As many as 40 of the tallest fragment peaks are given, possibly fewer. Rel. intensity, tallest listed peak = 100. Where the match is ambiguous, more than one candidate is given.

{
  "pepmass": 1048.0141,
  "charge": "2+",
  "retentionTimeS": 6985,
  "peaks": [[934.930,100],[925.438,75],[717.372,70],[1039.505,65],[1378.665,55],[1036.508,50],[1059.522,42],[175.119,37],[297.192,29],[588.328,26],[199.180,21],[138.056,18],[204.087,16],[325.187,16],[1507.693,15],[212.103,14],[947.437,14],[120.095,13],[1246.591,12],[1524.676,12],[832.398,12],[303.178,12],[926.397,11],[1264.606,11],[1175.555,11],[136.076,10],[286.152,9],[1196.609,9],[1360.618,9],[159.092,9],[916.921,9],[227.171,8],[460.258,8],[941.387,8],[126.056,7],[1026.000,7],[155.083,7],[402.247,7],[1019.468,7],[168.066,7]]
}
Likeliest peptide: IIPGGIYNADLNDEWVQR plus a sodium ion in place of a proton (+21.982 Da), site not determined
Confidence in the match: 0.40
Competing matches: nothing close
Precursor neutral mass: 2094.014 Da
Fragment ions: 136.076: Y immonium | 155.083: int. PG | 159.092: W immonium | 175.119: y1 | 199.180: a2 | 212.103: int. PGG | 286.152: y2-NH3 | 303.178: y2 | 325.187: int. IPGG | 402.247: y3 | 588.328: y4 | 717.372: y5 | 832.398: y6 | 934.930: y16++ | 1036.508: b10 | 1039.505: parent-NH3++ | 1059.522: y8 | 1378.665: b13 | 1507.693: b14

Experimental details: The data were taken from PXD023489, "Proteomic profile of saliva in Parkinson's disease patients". Sample origin: Homo sapiens. The study asks whether the salivary proteome differs between Parkinson's disease patients and age- and sex-matched healthy controls, as a potential source of biomarkers. Saliva from 24 patients and 15 controls was analysed by label-free LC-MS/MS, and upstream regulators were predicted. Experimental condition: material: saliva. Protease: trypsin. MS/MS acquired on Q Exactive.